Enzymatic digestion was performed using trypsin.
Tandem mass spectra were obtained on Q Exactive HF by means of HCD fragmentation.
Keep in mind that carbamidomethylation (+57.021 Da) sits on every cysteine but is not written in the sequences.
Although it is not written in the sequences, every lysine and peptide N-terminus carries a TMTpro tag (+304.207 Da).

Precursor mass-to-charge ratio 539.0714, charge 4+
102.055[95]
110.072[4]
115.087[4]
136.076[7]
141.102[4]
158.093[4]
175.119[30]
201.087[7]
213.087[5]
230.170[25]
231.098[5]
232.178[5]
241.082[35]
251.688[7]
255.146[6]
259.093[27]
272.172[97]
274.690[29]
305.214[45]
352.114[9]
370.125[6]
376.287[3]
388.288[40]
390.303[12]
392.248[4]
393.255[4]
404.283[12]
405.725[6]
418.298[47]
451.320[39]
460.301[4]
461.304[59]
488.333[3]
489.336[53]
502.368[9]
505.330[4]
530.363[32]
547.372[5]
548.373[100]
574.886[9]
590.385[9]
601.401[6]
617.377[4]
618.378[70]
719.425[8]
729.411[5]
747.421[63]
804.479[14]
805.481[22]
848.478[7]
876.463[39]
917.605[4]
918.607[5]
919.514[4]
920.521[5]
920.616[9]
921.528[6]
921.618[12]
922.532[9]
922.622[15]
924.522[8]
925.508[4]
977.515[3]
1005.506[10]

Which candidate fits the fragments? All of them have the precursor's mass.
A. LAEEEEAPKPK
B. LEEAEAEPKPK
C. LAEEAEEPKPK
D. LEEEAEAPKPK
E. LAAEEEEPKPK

A.

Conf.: 99%
Matched peaks: 548.37 y2; 102.06 Imm-E; 618.38 b3; 747.42 b4; 489.34 b2; 418.30 b1; 305.21 intact tag; 451.32 y1; 876.46 b5; 530.36 y2-H2O; 274.69 y2^2; 390.30 a1; 1005.51 b6; 574.89 y5^2; 590.39 a3; 719.43 a4; 601.40 APK internal; 729.41 b4-H2O; 977.52 a6